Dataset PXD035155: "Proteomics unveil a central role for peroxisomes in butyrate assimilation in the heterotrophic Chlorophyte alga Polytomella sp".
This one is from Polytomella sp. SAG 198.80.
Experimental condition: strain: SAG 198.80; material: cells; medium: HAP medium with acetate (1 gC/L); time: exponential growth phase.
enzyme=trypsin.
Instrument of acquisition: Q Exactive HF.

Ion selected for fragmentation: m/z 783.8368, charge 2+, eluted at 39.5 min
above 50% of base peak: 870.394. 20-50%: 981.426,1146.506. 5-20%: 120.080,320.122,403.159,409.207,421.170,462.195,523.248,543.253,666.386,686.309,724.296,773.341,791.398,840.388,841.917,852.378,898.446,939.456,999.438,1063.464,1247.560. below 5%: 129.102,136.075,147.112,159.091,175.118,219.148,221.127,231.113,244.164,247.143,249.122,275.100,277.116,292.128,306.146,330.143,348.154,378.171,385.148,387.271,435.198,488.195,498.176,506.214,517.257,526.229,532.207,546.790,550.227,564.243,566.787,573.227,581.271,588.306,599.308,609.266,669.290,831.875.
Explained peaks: {"147.112": "y(1) +K", "409.207": "y(3) +FD", "523.248": "y(4) +N", "686.309": "y(5) +Y", "773.341": "y(6) +S", "870.394": "y(7) +P", "999.438": "y(8) +E", "1146.506": "y(9) +F", "1247.560": "y(10) +T", "320.122": "b(3) +DGF", "421.170": "b(4) +T", "129.102": "y(1)-H2O", "669.290": "y(5)-NH3", "378.171": "y(6)-H2O^2+", "852.378": "y(7)-H2O", "981.426": "y(8)-H2O", "403.159": "b(4)-H2O", "550.227": "b(5)-H2O", "292.128": "a(3)", "221.127": "internal-FT-CO", "231.113": "internal-FT-H2O", "249.122": "internal-FT", "277.116": "internal-FE", "306.146": "internal-GFT", "330.143": "internal-PSY-H2O", "348.154": "internal-PSY", "462.195": "internal-PSYN", "609.266": "internal-PSYNF", "120.080": "Imm-F", "136.075": "Imm-Y"}
Candidates: {"DGFTFEPSYNFDK": 0.99}
Mods: none
Chemical formula: C73H95N15O24
Precursor error: -5.4 ppm
Bonds covered: 9 of 12
Source protein: Uncharacterized protein (PPAR00522_LOCUS17673, A0A7S0VB51)
Order taken from the database: D1-F3, F11-D12